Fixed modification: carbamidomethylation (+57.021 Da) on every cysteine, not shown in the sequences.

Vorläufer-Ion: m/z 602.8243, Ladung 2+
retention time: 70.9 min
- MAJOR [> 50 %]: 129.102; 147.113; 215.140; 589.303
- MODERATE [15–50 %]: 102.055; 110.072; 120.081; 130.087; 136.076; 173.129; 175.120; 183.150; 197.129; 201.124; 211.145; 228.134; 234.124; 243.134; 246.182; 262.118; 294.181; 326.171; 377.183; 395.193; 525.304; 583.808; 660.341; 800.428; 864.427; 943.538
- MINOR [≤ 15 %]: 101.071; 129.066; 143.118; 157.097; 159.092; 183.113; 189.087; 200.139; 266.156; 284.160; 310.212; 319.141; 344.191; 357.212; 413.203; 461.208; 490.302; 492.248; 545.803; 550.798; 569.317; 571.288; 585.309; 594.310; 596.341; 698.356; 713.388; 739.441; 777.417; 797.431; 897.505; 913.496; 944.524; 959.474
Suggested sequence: NFGFHKVEVK, very strong, 99%
Modifications: none
Calculated monoisotopic mass: 1203.6400 Da
Precursor error: -5.0 ppm
Share of listed intensity explained: 34%
Backbone bonds with an ion: 6 of 9
Observed mass: 1203.634 Da
Specificity: one end was not made by the enzyme
Order not fixed by the main ion series: H5-E8
Ion assignments: immonium E at 102.06, immonium H at 110.07, immonium F at 120.08, y1-18 at 129.10, y1-17 at 130.09, y1 at 147.11, a2 at 234.12, y2 at 246.18, b2 at 262.12, b3 at 319.14, y3-18 at 357.21, y9^2 at 545.80, prec-17^2 at 594.31, y6 at 739.44, y8 at 943.54, b8 at 959.47

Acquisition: The sample was prepared from Dreissena rostriformis bugensis. Recorded for this sample: material: digestive gland. Proteins were digested with trypsin. The instrument was Q Exactive HF-X.